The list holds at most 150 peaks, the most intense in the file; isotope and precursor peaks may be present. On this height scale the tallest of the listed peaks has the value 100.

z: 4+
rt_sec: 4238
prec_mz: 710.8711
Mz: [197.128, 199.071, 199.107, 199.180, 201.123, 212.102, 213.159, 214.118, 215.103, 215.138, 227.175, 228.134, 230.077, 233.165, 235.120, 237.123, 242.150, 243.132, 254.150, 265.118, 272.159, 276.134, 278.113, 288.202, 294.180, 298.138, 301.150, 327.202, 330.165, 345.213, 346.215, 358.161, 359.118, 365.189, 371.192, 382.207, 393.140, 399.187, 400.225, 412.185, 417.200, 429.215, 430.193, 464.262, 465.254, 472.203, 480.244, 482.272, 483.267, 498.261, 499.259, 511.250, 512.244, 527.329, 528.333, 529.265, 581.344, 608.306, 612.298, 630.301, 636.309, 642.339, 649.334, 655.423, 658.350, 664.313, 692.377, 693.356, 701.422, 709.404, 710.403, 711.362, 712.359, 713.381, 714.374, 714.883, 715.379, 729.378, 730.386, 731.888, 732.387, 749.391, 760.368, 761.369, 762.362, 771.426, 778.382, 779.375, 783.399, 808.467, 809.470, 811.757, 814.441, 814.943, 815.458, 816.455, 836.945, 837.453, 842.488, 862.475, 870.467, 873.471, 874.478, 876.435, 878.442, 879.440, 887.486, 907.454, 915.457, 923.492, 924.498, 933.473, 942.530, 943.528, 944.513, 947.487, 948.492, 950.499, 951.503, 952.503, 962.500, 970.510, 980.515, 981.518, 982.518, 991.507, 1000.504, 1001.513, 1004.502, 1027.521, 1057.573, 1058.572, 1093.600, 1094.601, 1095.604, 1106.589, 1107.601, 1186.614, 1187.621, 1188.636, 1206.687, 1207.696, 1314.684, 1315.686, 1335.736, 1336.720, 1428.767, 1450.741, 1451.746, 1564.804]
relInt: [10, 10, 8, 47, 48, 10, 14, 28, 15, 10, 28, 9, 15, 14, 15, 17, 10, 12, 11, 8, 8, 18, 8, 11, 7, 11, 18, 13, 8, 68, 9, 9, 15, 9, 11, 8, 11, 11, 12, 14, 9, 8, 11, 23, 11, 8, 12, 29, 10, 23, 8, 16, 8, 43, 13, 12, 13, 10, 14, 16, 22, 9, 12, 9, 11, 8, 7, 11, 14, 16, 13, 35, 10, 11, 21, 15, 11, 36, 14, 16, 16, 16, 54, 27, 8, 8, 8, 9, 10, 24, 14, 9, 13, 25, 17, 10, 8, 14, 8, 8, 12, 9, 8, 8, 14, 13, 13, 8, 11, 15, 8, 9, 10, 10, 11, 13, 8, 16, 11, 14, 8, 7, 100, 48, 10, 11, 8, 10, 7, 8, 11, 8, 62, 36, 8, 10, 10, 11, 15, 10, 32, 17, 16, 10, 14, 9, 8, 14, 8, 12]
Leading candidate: SIESVNVIVATYNDELLGDVQVHPTK
Probability: 99%
Elemental formula: C125H202N32O43
Calculated mass: 2839.4604 Da
Error: -1.8 ppm
Explained intensity: 38%
Bond coverage: 16 of 25
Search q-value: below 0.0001
Assigned peaks: y(9) = 980.52, y(3) = 345.21, y(10) = 1093.60, b(2) = 201.12, y(9) isotope = 981.52, b(7) = 729.38, y(10) isotope = 1094.60, y(11) = 1206.69, y(4) = 482.27, y(7) = 808.47, b(5)-H2O = 498.26, y(4)-H2O = 464.26, internal SVN = 301.15, y(11) isotope = 1207.70, b(6) = 630.30, y(8) = 923.49, internal NDE = 359.12, b(6)-H2O = 612.30, y(13) = 1450.74, y(12) = 1335.74, b(7) isotope = 730.39, y(7) isotope = 809.47, y(3)-H2O = 327.20, y(5) = 581.34, y(14) = 1564.80, internal ESVN = 430.19, internal VAT-H2O = 254.15, b(4)-H2O = 399.19, y(18)-NH3++ = 991.51, internal YND = 393.14, y(9) 2nd isotope = 982.52, internal DEL = 358.16, b(4) = 417.20, y(3) isotope = 346.22, b(3) = 330.17, internal NDEL = 472.20, y(8) isotope = 924.50, y(10) 2nd isotope = 1095.60, y(13) isotope = 1451.75, y(9)-H2O = 962.50, internal VAT = 272.16, y(6)-NH3 = 692.38

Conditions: Taxonomy: Phaeodactylum tricornutum. Proteins were subjected to digestion with trypsin. Tandem mass spectra were obtained on Q Exactive Plus.